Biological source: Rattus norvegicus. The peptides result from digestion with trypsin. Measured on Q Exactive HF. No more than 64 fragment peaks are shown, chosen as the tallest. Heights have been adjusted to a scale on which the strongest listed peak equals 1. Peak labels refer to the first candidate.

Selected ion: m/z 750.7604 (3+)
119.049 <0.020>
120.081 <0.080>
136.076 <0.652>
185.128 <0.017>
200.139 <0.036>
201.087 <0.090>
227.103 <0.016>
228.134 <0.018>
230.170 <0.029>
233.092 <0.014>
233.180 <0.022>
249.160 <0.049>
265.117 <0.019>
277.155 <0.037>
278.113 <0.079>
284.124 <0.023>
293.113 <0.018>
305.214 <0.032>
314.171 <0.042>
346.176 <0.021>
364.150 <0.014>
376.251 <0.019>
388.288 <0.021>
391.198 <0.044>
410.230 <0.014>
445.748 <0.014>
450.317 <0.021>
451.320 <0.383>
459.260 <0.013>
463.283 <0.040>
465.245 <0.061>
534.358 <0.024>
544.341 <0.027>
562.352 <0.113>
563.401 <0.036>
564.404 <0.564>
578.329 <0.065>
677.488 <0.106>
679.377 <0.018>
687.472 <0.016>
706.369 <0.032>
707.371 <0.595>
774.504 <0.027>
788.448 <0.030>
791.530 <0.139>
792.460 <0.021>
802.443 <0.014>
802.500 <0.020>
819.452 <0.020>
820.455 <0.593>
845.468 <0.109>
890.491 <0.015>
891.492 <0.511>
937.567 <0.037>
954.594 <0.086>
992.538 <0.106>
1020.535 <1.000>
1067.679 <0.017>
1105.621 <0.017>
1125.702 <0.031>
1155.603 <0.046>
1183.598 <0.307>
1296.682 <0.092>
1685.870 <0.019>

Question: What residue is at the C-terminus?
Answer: Lysine, K.

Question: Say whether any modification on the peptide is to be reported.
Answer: Yes. The peptide carries the following: a TMTpro tag on the N-terminus, carbamidomethylation on C1 and a TMTpro tag on K13.

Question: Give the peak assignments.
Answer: y1 +K(tmtpro) (451.32); y2 +I (564.40); y3 +I (677.49); y4 +N (791.53); y5 +Y (954.59); y6 +L (1067.68); b1 +(tmtpro)-C(cam) (465.25); b2 +L (578.33); b3 +E (707.37); b4 +L (820.46); b5 +A (891.49); b6 +E (1020.54); b7 +Y (1183.60); b8 +L (1296.68); y4-NH3 (774.50); y5-NH3 (937.57); b4-H2O (802.44); a3 (679.38); a4 (792.46); a6 (992.54); a7 (1155.60); int(LA) (185.13); int(NI-CO) (200.14); int(AE) (201.09); int(NI) (228.13); int(YL-CO) (249.16); int(EY-CO) (265.12); int(YL) (277.16); int(YN) (278.11); int(EY) (293.11); int(ELA) (314.17); int(AEY) (364.15); int(LYN) (391.20); imm(Y) (136.08); tag ion (305.21)

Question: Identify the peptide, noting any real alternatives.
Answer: {"(tmtpro)-C(cam)LELAEYLYNIIK(tmtpro)": "near certain, 99%"}

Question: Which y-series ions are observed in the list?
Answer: y1, y2, y3, y4, y5 and y6.